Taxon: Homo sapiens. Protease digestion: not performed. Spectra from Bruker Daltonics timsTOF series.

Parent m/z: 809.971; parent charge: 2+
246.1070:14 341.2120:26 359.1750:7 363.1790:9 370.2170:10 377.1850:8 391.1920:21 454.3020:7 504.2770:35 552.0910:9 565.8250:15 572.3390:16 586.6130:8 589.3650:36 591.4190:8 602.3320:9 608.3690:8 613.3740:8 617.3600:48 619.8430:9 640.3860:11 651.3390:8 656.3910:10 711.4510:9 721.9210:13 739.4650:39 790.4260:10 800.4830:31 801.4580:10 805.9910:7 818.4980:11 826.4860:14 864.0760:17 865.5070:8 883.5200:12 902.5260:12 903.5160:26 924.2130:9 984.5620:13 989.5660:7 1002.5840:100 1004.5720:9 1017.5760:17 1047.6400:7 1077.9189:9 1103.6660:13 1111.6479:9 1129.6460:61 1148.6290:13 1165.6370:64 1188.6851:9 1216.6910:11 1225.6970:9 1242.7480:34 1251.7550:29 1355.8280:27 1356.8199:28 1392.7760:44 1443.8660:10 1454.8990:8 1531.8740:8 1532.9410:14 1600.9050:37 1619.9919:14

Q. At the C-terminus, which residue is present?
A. T = threonine.

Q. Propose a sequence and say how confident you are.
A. ILGGLYPSKSILLSGT, 99%

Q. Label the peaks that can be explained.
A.
y8 818.4980
y10 +PS 1002.5840
y11 +Y 1165.6370
y14 +GGL 1392.7760
b4 341.2120
b5 +L 454.3020
b6 +Y 617.3600
b8 +PS 801.4580
b11 +KSI 1129.6460
b12 +L 1242.7480
b13 +L 1355.8280
b14^2 +S 721.9210
y3-18 246.1070
y8-18 800.4830
y10-18 984.5620
y11-17 1148.6290
b11-18 1111.6479
b12-17 1225.6970
b12-17^2 613.3740
a6 589.3650
GGLY internal 391.1920
b13 iso1 1356.8199